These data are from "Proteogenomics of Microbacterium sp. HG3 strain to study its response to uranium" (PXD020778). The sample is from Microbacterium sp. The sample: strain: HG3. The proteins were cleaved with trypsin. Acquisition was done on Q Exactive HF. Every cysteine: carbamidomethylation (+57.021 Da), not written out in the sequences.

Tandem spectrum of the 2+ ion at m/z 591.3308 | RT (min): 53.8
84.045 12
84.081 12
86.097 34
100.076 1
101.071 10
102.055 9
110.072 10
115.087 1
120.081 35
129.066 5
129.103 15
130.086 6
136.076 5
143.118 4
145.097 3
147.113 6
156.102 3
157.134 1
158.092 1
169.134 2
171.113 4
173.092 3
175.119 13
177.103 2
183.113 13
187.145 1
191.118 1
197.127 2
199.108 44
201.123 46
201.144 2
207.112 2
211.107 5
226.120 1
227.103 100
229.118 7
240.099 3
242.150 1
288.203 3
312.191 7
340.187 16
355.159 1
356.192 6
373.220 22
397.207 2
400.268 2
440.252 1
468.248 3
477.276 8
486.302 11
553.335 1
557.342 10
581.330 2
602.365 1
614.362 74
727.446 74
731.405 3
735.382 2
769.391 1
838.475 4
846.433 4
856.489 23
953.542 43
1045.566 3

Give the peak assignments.
84.045  immonium E-H2O
86.097  immonium L/I
101.071  int. GA-CO
102.055  a1
129.066  int. GA
143.118  int. IG-CO
158.092  y1-NH3
169.134  int. VP-CO
171.113  int. IG
175.119  y1
197.127  int. VP
199.108  int. PT
201.123  a2
211.107  b2-H2O
227.103  int. PE
229.118  b2
242.150  int. IGA
312.191  int. LPT
340.187  int. PEI
356.192  y3-NH3
373.220  y3
397.207  int. PEIG
468.248  int. PEIGA
477.276  y9++
486.302  y4
557.342  y5
581.330  int. PEIGAL
614.362  y6
727.446  y7
838.475  y8-H2O
856.489  y8
953.542  y9

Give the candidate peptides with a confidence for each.
EVPEIGALPTR (confident)

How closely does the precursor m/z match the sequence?
Compared with the calculated m/z (591.3299), the error amounts to +1.6 ppm.

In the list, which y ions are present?
y1, y3, y4, y5, y6, y7, y8 and y9.

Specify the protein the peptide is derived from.
Cell division protein FtsK (MLI01_16240, A0A4Y4B7H6, Microbacterium maritypicum), residues 1272 to 1282; number of other genes with the same peptide: 1.

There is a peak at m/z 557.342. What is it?
m/z 557.342 is y5: the last 5 residues (ALPTR), charge 1+.